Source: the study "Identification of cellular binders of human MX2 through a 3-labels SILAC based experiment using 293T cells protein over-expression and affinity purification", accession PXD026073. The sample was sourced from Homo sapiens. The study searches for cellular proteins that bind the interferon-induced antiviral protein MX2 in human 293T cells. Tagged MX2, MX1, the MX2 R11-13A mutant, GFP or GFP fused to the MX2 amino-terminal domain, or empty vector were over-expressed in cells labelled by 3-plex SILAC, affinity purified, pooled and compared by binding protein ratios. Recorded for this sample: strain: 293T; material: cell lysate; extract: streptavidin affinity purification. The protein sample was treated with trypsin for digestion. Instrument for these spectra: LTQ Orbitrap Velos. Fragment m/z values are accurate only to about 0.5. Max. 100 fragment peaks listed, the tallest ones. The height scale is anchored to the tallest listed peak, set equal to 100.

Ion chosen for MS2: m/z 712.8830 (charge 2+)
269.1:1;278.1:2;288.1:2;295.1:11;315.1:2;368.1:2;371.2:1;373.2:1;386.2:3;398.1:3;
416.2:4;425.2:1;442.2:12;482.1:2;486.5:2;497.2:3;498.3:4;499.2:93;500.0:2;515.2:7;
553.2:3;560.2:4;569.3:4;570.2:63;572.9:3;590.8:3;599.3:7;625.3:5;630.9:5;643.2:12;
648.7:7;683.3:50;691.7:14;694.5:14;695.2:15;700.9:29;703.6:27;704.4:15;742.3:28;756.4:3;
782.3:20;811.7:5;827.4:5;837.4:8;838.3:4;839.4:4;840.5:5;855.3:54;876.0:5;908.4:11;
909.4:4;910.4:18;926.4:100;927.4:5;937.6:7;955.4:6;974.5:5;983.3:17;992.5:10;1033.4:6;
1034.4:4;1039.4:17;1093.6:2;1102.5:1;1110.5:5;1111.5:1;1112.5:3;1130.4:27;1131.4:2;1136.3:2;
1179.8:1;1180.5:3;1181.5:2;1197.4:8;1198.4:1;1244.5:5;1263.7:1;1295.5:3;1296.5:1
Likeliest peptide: GAVSAEQVIAGFNR(+6)
ID confidence: secure
Could also be: none
Modifications: a heavy SILAC label on R14 | Monoisotopic mass: 1423.7515 Da | Precursor error: -0.0 ppm | Share of listed intensity explained: 77% | Backbone bonds with an ion: 12 of 13 | Protein: Prefoldin subunit 2 (PFDN2, Q9UHV9) | Residues: 19-32 | Measured neutral mass: 1423.751 Da
Identified fragments: 295.1 is y2, 442.2 is y3, 499.2 is y4, 570.2 is y5, 683.3 is y6, 782.3 is y7, 910.4 is y8, 1039.4 is y9, 1110.5 is y10, 1197.4 is y11, 599.3 is y11^2, 648.7 is y12^2, 386.2 is b5, 515.2 is b6, 643.2 is b7, 742.3 is b8, 855.3 is b9, 926.4 is b10, 983.3 is b11, 1130.4 is b12, 1244.5 is b13, 278.1 is y2-NH3, 482.1 is y4-NH3, 553.2 is y5-NH3, 1093.6 is y10-NH3, 1180.5 is y11-NH3, 368.1 is b5-H2O, 497.2 is b6-H2O, 625.3 is b7-H2O, 837.4 is b9-H2O, 908.4 is b10-H2O, 1112.5 is b12-H2O, 827.4 is a9, 955.4 is a11, 703.6 is precursor-H2O^2, 500.0 is y4 13C, 927.4 is b10 13C, 1111.5 is y10 13C, 1131.4 is b12 13C, 1181.5 is y11-NH3 13C, 1198.4 is y11 13C